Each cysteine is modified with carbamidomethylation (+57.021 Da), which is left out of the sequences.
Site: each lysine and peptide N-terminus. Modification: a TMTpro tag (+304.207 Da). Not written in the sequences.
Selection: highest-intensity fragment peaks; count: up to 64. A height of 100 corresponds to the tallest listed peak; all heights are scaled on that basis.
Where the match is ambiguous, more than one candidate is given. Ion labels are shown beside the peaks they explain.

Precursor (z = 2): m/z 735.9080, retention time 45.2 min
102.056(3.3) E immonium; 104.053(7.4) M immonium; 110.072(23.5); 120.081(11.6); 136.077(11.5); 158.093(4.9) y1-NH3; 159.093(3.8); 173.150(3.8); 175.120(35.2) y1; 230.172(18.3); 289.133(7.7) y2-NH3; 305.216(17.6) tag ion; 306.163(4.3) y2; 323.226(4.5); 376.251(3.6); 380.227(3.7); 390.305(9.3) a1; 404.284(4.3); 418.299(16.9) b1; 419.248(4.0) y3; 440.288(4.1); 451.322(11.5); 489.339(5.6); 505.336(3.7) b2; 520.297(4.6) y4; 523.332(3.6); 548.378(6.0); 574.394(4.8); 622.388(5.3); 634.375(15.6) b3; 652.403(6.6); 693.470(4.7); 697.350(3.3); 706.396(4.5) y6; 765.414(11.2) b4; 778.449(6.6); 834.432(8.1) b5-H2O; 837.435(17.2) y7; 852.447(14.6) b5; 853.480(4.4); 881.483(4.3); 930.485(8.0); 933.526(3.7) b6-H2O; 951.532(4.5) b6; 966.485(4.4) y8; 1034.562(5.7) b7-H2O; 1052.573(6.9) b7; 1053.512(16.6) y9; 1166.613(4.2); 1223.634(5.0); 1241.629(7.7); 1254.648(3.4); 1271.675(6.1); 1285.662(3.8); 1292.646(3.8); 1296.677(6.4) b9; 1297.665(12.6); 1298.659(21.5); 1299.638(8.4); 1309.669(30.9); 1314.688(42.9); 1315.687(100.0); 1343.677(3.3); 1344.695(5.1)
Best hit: LSEMSVTLMR
Probability correct: 99%
Modifications: only the fixed ones
Chemical formula: C56[13C]7H112N14[15N]2O19S2
Calculated mass: 1469.7907 Da
Share of listed intensity explained: 36%
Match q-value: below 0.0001
Protein: Kinesin-like protein KIF1A (Kif1a, P33173)
Protein positions: 1486-1495
Species: Mus musculus

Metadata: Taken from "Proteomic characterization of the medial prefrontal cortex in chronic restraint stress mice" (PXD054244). The sample material stems from Mus musculus. Experimental condition: material: medial prefrontal cortex. For digestion, trypsin was used. Instrument: Orbitrap Fusion Lumos.